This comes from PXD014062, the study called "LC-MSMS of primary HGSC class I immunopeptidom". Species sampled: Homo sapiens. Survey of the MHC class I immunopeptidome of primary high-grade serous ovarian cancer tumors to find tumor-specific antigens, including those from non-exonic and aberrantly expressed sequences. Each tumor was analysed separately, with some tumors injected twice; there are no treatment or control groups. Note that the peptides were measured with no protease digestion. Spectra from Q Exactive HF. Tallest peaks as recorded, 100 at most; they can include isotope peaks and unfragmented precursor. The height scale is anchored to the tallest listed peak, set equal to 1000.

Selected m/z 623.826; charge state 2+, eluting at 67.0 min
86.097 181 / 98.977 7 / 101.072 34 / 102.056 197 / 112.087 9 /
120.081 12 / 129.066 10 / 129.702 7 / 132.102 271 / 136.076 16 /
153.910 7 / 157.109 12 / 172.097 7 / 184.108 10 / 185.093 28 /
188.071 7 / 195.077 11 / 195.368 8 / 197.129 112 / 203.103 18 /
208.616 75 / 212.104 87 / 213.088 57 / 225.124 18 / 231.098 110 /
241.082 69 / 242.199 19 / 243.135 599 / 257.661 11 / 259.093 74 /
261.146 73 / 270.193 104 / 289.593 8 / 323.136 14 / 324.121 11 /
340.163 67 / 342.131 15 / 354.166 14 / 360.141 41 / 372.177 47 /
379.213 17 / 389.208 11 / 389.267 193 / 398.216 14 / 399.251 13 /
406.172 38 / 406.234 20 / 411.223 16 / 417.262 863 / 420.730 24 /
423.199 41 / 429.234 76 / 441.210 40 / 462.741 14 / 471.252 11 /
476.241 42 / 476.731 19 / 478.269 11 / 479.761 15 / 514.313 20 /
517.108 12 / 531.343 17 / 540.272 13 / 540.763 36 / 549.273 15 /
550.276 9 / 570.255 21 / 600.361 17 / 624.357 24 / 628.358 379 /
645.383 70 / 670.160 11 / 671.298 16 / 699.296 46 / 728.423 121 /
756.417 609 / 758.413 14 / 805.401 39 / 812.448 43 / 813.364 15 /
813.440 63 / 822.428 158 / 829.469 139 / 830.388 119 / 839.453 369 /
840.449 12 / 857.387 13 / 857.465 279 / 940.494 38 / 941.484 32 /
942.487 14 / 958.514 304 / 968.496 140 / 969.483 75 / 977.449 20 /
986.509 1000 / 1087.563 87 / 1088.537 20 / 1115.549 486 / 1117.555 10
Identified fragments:
- y1, 132.102
- y2, 261.146
- y7, 830.388
- b2, 270.193
- b3, 417.262
- b4, 514.313
- b5, 628.358
- b6, 756.417
- b7, 857.465
- b7^2, 429.234
- b8, 986.509
- b9, 1115.549
- y2-H2O, 243.135
- y3-H2O, 372.177
- y7-NH3, 813.364
- b3-H2O, 399.251
- b7-H2O, 839.453
- b8-H2O, 968.496
- b8-NH3, 969.483
- b9-H2O^2, 549.273
- a2, 242.199
- a3, 389.267
- a5, 600.361
- a6, 728.423
- a7, 829.469
- a8, 958.514
- PN-CO internal, 184.108
- TE-CO internal, 203.103
- PN internal, 212.104
- TE-H2O internal, 213.088
- TE internal, 231.098
- EE-H2O internal, 241.082
- EE internal, 259.093
- PNQ internal, 340.163
- TEE-H2O internal, 342.131
- TEE internal, 360.141
- PNQT internal, 441.210
- PNQTE internal, 570.255
- PNQTEE internal, 699.296
- imm. L/I, 86.097
- imm. Q, 101.072
- imm. E, 102.056
- imm. R-NH3, 112.087
- imm. F, 120.081
- b7-H2O+i, 840.449
Best match: RIFPNQTEEL (99%)
Mods: none; Elemental formula: C55H87N15O18; Monoisotopic mass: 1245.6354 Da; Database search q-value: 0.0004; Order not shown by the fragments: R1-I2